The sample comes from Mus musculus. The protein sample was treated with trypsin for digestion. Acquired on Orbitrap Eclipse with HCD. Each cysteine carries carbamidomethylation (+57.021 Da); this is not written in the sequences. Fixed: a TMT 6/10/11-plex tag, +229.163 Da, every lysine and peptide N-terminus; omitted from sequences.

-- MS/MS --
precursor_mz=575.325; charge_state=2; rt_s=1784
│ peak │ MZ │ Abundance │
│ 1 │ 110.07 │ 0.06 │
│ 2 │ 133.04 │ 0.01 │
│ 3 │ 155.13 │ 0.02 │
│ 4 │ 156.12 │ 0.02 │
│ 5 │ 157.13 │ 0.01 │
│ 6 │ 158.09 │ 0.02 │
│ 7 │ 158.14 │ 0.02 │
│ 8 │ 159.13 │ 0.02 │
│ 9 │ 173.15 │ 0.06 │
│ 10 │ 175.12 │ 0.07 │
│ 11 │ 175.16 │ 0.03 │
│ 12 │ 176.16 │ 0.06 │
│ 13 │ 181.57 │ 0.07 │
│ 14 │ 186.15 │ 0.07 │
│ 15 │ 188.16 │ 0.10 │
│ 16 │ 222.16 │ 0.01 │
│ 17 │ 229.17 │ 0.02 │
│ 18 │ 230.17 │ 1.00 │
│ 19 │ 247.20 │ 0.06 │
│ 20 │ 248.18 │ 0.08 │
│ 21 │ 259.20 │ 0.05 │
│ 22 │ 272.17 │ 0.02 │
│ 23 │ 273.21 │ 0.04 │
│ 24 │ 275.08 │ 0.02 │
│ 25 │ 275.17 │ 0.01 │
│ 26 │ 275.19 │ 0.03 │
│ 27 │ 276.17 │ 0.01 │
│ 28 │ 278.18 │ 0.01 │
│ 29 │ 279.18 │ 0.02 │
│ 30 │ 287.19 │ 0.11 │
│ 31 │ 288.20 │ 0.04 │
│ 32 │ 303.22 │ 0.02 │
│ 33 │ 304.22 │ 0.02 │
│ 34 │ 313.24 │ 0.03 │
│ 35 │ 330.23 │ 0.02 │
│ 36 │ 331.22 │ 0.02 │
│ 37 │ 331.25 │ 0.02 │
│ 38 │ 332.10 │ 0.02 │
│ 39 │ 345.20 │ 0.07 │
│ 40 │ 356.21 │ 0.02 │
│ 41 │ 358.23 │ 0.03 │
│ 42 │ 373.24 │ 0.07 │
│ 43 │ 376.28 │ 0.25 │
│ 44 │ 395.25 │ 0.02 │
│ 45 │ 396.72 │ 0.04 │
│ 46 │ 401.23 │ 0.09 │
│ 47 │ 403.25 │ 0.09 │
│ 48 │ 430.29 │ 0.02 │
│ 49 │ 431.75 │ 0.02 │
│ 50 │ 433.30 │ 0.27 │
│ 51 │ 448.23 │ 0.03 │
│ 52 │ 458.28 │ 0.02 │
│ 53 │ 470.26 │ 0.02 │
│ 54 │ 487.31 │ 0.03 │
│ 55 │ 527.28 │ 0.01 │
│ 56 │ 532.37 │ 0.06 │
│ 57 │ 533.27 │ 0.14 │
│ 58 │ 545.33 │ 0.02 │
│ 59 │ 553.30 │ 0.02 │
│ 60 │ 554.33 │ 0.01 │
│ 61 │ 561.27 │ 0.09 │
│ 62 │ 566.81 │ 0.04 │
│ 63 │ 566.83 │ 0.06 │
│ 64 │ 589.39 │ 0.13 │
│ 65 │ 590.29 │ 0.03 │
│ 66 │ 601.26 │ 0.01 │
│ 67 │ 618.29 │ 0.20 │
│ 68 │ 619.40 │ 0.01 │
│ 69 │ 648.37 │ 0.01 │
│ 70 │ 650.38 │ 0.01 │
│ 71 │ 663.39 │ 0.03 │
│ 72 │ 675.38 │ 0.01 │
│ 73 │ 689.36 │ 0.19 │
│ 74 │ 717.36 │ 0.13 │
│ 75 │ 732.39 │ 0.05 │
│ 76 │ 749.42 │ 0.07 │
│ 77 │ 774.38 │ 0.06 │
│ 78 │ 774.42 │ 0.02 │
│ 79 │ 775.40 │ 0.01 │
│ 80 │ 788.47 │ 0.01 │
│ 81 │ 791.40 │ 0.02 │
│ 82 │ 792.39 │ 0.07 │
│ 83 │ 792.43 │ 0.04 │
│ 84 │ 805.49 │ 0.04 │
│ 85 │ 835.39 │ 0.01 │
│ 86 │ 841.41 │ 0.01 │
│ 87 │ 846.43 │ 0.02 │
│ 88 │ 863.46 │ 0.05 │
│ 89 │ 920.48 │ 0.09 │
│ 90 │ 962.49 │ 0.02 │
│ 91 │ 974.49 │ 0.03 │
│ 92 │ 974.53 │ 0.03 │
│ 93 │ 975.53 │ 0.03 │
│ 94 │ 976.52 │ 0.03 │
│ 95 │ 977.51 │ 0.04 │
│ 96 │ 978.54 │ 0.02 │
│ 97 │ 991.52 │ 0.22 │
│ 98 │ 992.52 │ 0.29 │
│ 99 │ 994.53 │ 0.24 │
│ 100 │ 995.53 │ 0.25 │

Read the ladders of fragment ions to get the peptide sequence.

The neutral mass calculated from the precursor m/z 575.325 and charge 2+ is 1148.635 Da.

y ions read from the C-terminal end; the starting point is water plus a proton (19.018):
y1 376.28: +357.26 = K(+229.16)
y2 433.30: +57.02 = G
y3 532.37: +99.07 = V
y4 589.39: +57.02 = G
y5 749.42: +160.03 = C(+57.02)
y6 863.46: +114.04 = N
Intact peptide (MH+) less the final y ion: 286.18 = G with the terminal +229.16

Reading from the N-terminal end, the b series starts at a proton (1.007):
b1 287.19: +286.18 = G with the terminal +229.16
b2 401.23: +114.04 = N
b3 561.27: +160.04 = C(+57.02)
b4 618.29: +57.02 = G
b5 717.36: +99.07 = V
b6 774.38: +57.02 = G
MH+ less water exceeds the last b ion by 357.25, corresponding to K(+229.16)

The peptide assignment is GNCGVGK, for which the calculated mass is 1148.638 Da.

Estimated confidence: 99%
Explained peaks:
ion	m/z
imm C(cam)	133.04
intact tag	230.17
a1	259.20
b1	287.19
int. NCG	332.10
a2	373.24
y1	376.28
b2	401.23
y2	433.30
y3	532.37
a3	533.27
b3	561.27
precursor-NH3++	566.81
y4	589.39
a4	590.29
b4-NH3	601.26
b4	618.29
a5	689.36
b5	717.36
y5-NH3	732.39
y5	749.42
b6	774.38
y6-NH3	846.43
y6	863.46